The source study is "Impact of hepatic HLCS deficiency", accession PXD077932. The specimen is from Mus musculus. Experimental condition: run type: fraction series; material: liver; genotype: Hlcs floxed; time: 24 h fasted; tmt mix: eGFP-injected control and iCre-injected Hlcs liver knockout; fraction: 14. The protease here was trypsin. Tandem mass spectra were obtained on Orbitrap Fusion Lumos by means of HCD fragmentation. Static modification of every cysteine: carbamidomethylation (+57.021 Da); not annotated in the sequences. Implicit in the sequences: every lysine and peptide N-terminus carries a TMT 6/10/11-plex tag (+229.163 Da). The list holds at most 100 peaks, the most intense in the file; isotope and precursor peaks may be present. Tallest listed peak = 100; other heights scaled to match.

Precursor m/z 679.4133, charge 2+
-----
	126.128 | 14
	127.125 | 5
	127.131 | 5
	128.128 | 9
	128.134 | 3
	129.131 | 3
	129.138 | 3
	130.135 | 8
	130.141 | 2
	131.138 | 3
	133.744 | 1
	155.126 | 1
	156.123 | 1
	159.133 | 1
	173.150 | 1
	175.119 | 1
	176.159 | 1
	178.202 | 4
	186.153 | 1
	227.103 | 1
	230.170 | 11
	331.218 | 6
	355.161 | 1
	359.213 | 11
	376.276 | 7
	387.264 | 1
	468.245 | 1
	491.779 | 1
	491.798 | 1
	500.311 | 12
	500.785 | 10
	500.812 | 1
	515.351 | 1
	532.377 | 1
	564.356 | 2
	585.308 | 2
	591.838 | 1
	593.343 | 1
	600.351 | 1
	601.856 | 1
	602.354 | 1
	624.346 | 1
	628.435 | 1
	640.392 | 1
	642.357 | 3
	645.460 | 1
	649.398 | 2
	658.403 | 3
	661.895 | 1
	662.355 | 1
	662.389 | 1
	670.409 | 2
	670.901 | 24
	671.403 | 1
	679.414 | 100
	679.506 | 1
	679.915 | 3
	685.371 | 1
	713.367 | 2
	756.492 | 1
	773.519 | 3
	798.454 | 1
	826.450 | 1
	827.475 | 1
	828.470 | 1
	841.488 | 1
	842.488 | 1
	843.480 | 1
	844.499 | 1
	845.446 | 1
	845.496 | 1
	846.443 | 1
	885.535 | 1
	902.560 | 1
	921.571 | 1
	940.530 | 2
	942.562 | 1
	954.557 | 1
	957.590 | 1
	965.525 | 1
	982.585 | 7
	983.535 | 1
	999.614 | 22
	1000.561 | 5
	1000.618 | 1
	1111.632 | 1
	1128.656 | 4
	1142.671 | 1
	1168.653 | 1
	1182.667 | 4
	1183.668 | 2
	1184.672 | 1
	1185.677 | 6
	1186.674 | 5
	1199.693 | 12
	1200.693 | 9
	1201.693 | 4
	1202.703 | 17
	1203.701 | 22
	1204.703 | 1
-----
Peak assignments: 376.276 [y1]; 532.377 [y2]; 645.460 [y3]; 773.519 [y4]; 387.264 [y4^2]; 902.560 [y5]; 999.614 [y6]; 500.311 [y6^2]; 359.213 [b1]; 585.308 [b3]; 713.367 [b4]; 826.450 [b5]; 491.779 [b6^2]; 515.351 [y2-NH3]; 628.435 [y3-NH3]; 756.492 [y4-NH3]; 885.535 [y5-NH3]; 982.585 [y6-NH3]; 491.798 [y6-NH3^2]; 965.525 [b6-NH3]; 331.218 [a1]; 685.371 [a4]; 798.454 [a5]; 670.409 [parent-H2O^2]; 670.901 [parent-NH3^2]; 679.414 [parent^2]; 227.103 [int. PE]; 355.161 [int. PEQ]; 468.245 [int. PEQL]; 624.346 [int. PEQLR]; 230.170 [intact tag]; 126.128 [reporter ion]; 127.125 [reporter ion]; 127.131 [reporter ion]; 128.128 [reporter ion]; 128.134 [reporter ion]; 129.131 [reporter ion]; 129.138 [reporter ion]; 130.135 [reporter ion]; 130.141 [reporter ion]; 131.138 [reporter ion]; 500.812 [y6^2+i]; 671.403 [parent-NH3^2+i]; 679.915 [parent^2+i]; 1000.618 [y6+i]
Leading candidate: EPEQLRK, confident
Mods: only the fixed ones | Calculated monoisotopic mass: 1356.8131 Da | Error: -0.8 ppm | Bond coverage: 6 of 6 | Observed mass: 1356.812 Da